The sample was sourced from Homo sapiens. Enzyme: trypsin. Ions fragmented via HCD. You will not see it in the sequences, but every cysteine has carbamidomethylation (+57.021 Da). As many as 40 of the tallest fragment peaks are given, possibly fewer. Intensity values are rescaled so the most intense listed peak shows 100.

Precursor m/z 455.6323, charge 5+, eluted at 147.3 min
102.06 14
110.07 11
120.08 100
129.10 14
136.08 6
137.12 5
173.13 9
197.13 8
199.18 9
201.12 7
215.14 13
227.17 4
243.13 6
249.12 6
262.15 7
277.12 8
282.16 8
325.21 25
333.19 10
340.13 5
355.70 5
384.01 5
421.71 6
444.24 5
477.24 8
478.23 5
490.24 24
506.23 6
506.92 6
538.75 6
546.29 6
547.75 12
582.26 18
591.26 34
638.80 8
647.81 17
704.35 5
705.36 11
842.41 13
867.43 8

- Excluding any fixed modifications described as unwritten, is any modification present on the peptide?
  Yes. The peptide carries the following: deamidation on N11.

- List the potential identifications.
  * IKSDFFELLSN[Deamidated]HHLDSQSR (very strong)

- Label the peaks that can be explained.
  102.06 = immonium E | 110.07 = immonium H | 120.08 = immonium F | 173.13 = internal LS-CO | 199.18 = internal LL-CO | 201.12 = internal LS | 215.14 = internal EL-CO | 227.17 = internal LL | 243.13 = internal EL | 249.12 = internal FE-CO | 262.15 = y2 | 277.12 = internal FE | 340.13 = internal SN[Deamidated]H | 421.71 = y7++ | 444.24 = b4 | 477.24 = y4 | 490.24 = y8++ | 538.75 = y9-H2O++ | 547.75 = y9++ | 582.26 = y10-H2O++ | 591.26 = y10++ | 638.80 = y11-H2O++ | 647.81 = y11++ | 704.35 = y12++ | 705.36 = y6 | 842.41 = y7 | 867.43 = b7